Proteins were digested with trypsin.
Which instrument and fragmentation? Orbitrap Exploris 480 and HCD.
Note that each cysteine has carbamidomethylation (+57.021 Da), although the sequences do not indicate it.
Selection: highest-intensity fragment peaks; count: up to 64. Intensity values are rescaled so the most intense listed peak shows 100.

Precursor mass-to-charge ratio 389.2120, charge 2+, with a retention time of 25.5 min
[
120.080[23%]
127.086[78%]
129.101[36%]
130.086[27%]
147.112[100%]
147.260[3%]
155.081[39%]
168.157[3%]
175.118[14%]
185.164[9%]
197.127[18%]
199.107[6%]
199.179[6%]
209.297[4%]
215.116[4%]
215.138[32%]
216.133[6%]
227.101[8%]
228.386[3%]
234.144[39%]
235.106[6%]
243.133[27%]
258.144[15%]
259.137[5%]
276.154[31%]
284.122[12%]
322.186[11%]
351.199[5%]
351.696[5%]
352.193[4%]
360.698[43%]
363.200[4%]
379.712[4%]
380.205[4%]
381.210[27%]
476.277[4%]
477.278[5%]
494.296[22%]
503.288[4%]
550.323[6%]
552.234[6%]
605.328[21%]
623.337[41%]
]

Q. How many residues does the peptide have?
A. Number of residues: 7.

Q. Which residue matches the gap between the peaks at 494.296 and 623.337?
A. For a gap of 129.041, the match is glutamate (E), with residue mass 129.043.

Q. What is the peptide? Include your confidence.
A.
#1 GPELFSK [very strong, 99%]

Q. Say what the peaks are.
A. y1 at 147.112 | a2 at 127.086 | y6(2+) at 360.698 | y5 at 623.337 | b2 at 155.081 | y2 at 234.144 | y1-H2O at 129.101 | EL-CO internal at 215.138 | y1-NH3 at 130.086 | EL internal at 243.133 | y3 at 381.210 | immonium F at 120.080 | y4 at 494.296 | y5-H2O at 605.328 | b3 at 284.122 | PE internal at 227.101 | FS internal at 235.106 | y2-H2O at 216.133 | PE-CO internal at 199.107 | y6-H2O(2+) at 351.696 | p-H2O(2+) at 380.205 | y3-H2O at 363.200

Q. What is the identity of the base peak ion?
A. Peak at m/z 147.112, assigned y1: the last residue (K), charge 1+.

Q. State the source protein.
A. ATPase family protein 2 homolog (cdc-48.3, Q21222), residues 526 to 532.

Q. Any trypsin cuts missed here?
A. There are none.